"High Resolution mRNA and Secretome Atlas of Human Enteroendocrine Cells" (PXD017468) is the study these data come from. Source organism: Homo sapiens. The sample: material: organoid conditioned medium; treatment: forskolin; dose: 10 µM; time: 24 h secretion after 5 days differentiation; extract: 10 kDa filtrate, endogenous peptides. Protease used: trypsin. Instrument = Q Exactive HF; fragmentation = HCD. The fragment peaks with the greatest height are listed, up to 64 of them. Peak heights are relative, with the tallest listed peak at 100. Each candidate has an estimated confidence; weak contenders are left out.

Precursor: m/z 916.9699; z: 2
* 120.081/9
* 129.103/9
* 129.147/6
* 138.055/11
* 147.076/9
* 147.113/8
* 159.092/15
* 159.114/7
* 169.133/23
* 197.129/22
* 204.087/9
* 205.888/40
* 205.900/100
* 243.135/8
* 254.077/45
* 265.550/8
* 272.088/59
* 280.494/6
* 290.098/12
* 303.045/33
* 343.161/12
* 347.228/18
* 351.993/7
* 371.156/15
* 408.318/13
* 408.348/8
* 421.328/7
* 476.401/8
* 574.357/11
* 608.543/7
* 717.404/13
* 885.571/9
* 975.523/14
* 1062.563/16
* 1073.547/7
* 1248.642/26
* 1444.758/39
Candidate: DSSVPVWSGMNVAGVSLK
Certainty: 90%
Not ruled out: none
Elemental formula: C80H129N21O26S | Calculated monoisotopic mass: 1831.9138 Da | Precursor error: +6.2 ppm | Share of listed intensity explained: 36% | Cleavages seen: 8 of 17 | From protein: L-lactate dehydrogenase A chain (LDHA, P00338) | Termini: one end was not made by the enzyme | Residues the ladder does not order: D1-S3, P5-V6, G9-V12, A13-V15, S16-L17
Peak identities: 147.113 y1 +K, 347.228 y3 +SL, 574.357 y6 +AGV, 975.523 y10, 1062.563 y11 +S, 1248.642 y12 +W, 1444.758 y14 +PV, 290.098 b3 +DSS, 129.103 y1-H2O, 272.088 b3-H2O, 371.156 b4-H2O, 159.092 imm. W